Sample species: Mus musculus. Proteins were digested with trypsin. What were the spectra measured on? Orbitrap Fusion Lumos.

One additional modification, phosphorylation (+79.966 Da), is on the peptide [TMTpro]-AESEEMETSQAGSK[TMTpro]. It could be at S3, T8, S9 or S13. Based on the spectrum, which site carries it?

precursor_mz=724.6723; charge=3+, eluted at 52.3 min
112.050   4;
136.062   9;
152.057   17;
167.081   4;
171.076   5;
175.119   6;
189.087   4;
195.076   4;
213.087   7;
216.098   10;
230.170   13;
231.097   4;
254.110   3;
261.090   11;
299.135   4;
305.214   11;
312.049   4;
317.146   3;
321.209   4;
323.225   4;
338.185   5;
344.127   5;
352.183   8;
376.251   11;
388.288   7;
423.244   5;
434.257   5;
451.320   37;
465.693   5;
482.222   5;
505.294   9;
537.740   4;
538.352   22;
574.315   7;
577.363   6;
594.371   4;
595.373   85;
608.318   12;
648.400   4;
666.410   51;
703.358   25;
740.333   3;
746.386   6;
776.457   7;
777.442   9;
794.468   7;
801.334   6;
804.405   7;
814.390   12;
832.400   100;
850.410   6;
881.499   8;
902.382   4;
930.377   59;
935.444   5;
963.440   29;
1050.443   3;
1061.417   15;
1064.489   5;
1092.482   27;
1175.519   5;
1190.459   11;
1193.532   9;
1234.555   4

On the basis of b5 at 930.377, b6 at 1061.417 and b7 at 1190.459, the site that fits is S3, not T8. A modification at S3 accounts for b5 at 930.377, b6 at 1061.417 and b7 at 1190.459, whereas one at S9 does not. A modification at S3 accounts for y3 at 595.373, y4 at 666.410 and b5 at 930.377, whereas one at S13 does not. It sits on S3: [TMTpro]-AES[Phospho]EEMETSQAGSK[TMTpro].

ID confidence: very strong, 99%
Marked peaks:
TS-H2O internal: 171.08
TS internal: 189.09
ET-H2O internal: 213.09
SQ internal: 216.10
ET internal: 231.10
EM internal: 261.09
TSQ-H2O internal: 299.14
intact tag: 305.21
TSQ internal: 317.15
b1: 376.25
y1: 451.32
b2: 505.29
y2: 538.35
b3-H3PO4: 574.32
y3-H2O: 577.36
y3: 595.37
y4-H2O: 648.40
y4: 666.41
b4-H3PO4: 703.36
y5-H2O: 776.46
y5-NH3: 777.44
y5: 794.47
b4: 801.33
b5-H3PO4: 832.40
y6: 881.50
a5: 902.38
b5: 930.38
b6-H3PO4: 963.44
b6: 1061.42
b7-H3PO4: 1092.48
b7: 1190.46
b8-H3PO4: 1193.53